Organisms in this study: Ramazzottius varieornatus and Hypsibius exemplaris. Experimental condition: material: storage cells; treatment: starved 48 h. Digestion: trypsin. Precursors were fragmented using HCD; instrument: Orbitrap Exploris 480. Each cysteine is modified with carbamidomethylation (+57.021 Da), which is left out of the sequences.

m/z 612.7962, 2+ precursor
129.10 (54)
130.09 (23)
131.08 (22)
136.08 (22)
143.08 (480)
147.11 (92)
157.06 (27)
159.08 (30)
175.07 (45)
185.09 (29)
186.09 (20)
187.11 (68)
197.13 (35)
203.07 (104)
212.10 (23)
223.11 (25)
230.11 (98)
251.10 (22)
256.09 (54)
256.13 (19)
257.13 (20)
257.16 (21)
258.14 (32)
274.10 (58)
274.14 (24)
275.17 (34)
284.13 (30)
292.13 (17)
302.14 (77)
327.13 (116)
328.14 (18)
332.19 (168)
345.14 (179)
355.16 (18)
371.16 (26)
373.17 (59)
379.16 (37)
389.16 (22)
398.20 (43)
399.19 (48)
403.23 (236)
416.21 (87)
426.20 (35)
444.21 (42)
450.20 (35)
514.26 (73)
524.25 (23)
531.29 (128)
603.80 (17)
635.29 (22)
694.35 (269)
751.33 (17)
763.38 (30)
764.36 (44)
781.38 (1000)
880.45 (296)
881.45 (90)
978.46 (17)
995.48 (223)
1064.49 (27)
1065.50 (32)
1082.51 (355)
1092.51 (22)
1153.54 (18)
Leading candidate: AASDVSYQAGQK (prob. 99%)
PTMs: none
Theoretical neutral mass: 1223.5782 Da
Error: -0.3 ppm
Intensity explained: 91%
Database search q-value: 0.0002
From protein: LEA8 (RvY_08658-1, A0A1D1V6M5)
Position in protein: 89-100
Observed mass: 1223.578 Da
Stretches of unproven order: none
Interpreted peaks: y1-H2O = 129.10, y1-NH3 = 130.09, internal AS-CO = 131.08, immonium Y = 136.08, b2 = 143.08, y1 = 147.11, internal AS = 159.08, internal SD-CO = 175.07, internal GQ = 186.09, internal VS = 187.11, internal SD = 203.07, b3-H2O = 212.10, internal SY-CO = 223.11, b3 = 230.11, internal SY = 251.10, internal ASD-H2O = 256.09, internal QAG = 257.13, y2-H2O = 257.16, y2-NH3 = 258.14, internal ASD = 274.10, y2 = 275.17, internal SDV-H2O = 284.13, internal YQ = 292.13, internal SDV = 302.14, b4-H2O = 327.13, y3 = 332.19, b4 = 345.14, internal ASDV = 373.17, internal SYQ = 379.16, y4 = 403.23, a5 = 416.21, b5-H2O = 426.20, b5 = 444.21, internal SYQA = 450.20, y5-NH3 = 514.26, y5 = 531.29, p-H2O²⁺ = 603.80, y6 = 694.35, y7-H2O = 763.38, y7-NH3 = 764.36, y7 = 781.38, y8 = 880.45, y9-NH3 = 978.46, y9 = 995.48, y10-H2O = 1064.49, y10-H2O M+1 = 1065.50, y10 = 1082.51